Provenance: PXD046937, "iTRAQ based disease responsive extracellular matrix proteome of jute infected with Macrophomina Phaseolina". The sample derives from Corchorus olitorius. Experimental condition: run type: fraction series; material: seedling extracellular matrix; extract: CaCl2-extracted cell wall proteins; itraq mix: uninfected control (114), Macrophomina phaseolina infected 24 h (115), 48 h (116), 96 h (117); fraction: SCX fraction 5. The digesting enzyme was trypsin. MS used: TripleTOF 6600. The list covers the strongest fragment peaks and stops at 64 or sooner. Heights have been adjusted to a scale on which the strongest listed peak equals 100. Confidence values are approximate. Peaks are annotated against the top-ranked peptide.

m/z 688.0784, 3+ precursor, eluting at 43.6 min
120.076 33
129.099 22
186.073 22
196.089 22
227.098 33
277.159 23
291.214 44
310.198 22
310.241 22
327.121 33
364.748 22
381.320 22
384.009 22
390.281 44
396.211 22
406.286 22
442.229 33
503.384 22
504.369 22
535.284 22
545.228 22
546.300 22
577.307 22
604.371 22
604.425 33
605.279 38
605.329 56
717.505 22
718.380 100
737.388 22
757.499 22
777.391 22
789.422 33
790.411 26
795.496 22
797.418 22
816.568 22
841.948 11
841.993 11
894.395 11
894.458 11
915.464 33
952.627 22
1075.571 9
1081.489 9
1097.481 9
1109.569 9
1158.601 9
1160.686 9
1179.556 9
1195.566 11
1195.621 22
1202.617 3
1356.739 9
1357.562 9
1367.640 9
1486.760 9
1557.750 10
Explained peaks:
| m/z | ion |
|---|---|
| 291.21 | y1 +K(itraq4) |
| 390.28 | y2 +V |
| 503.38 | y3 +L |
| 604.43 | y4 +T |
| 717.51 | y5 +I |
| 816.57 | y6 +V |
| 1160.69 | y9 +DQT |
| 442.23 | b3 +(itraq4)-APE |
| 605.33 | b4 +Y |
| 718.38 | b5 +L |
| 789.42 | b6 +A |
| 577.31 | a4 |
Candidate sequences: {"(itraq4)-APEYLALDQTVITLVK(itraq4)": "firm"}
Mods: an iTRAQ 4-plex tag on the N-terminus and an iTRAQ 4-plex tag on K16
Chemical formula: C90[13C]6H160N20[15N]2O27
Matched intensity: 34%
Cleavages seen: 11 of 15
Protein's organism: Corchorus olitorius
Neutral mass: 2061.213 Da
Stretches of unproven order: A1-E3, D8-T10